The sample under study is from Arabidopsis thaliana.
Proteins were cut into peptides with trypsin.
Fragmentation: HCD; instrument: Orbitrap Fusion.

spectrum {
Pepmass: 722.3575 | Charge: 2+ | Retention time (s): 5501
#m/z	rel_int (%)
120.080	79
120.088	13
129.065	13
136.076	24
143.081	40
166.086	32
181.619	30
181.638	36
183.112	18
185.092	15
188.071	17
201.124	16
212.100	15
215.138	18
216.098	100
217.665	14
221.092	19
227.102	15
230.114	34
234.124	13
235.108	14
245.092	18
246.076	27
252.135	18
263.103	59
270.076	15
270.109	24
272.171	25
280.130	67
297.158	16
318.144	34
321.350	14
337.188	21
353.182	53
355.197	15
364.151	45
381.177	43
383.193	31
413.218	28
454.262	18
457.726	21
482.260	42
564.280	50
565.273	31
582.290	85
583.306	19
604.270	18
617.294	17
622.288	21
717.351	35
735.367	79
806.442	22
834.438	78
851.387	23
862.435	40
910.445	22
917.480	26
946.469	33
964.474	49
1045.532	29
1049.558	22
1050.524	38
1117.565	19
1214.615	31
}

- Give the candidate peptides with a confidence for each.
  {"AASPPGTPDGLVTNF": "99%"}

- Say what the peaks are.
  {"immonium F": 120.080, "b2": 143.081, "y1": 166.086, "b3-18": 212.100, "b3": 230.114, "internal-PPG": 252.135, "y2-17": 263.103, "internal-PDG": 270.109, "y2": 280.130, "internal-ASPP": 353.182, "y3-17": 364.151, "y3": 381.177, "internal-PDGL": 383.193, "internal-PDGLV": 482.260, "b7-18": 564.280, "b7": 582.290, "internal-PDGLVT": 583.306, "b10": 851.387, "y8": 862.435, "b11-18": 946.469, "b11": 964.474, "b12-18": 1045.532, "y11": 1117.565, "y12": 1214.615}